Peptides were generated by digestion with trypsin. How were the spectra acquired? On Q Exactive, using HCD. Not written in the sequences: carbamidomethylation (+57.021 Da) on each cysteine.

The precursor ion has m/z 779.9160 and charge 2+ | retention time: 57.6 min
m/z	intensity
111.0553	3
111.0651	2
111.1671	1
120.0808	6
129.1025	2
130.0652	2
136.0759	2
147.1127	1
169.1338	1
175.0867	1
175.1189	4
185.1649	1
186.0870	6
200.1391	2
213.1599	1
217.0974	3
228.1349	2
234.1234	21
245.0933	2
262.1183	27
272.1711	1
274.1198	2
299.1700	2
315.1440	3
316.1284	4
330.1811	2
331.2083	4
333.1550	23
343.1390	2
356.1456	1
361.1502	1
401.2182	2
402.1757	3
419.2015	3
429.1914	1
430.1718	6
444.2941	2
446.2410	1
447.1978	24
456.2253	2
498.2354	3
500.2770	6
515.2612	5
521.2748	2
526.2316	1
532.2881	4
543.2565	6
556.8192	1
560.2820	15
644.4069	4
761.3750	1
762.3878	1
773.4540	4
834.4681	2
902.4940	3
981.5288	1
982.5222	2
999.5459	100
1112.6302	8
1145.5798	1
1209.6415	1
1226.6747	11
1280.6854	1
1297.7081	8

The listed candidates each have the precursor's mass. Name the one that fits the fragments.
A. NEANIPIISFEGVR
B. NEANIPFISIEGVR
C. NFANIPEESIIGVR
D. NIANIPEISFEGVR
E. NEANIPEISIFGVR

(C)
For the b and y ions, the match counts are 2 for A, 3 for B, 16 for C, 4 for D and 2 for E.

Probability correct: 99%
Assigned peaks:
| m/z | ion |
|---|---|
| 175.1189 | y1+ |
| 331.2083 | y3+ |
| 444.2941 | y4+ |
| 644.4069 | y6+ |
| 773.4540 | y7+ |
| 902.4940 | y8+ |
| 999.5459 | y9+ |
| 500.2770 | y9++ |
| 1112.6302 | y10+ |
| 556.8192 | y10++ |
| 1226.6747 | y11+ |
| 1297.7081 | y12+ |
| 262.1183 | b2+ |
| 333.1550 | b3+ |
| 447.1978 | b4+ |
| 560.2820 | b5+ |
| 981.5288 | y9-H2O+ |
| 982.5222 | y9-NH3+ |
| 1209.6415 | y11-NH3+ |
| 1280.6854 | y12-NH3+ |
| 245.0933 | b2-NH3+ |
| 315.1440 | b3-H2O+ |
| 316.1284 | b3-NH3+ |
| 429.1914 | b4-H2O+ |
| 430.1718 | b4-NH3+ |
| 543.2565 | b5-NH3+ |
| 234.1234 | a2+ |
| 419.2015 | a4+ |
| 532.2881 | a5+ |
| 186.0870 | int AN |
| 200.1391 | int NI-CO |
| 228.1349 | int NI |
| 299.1700 | int ANI |
| 356.1456 | int PEE |
| 446.2410 | int FANI |
| 120.0808 | immonium F |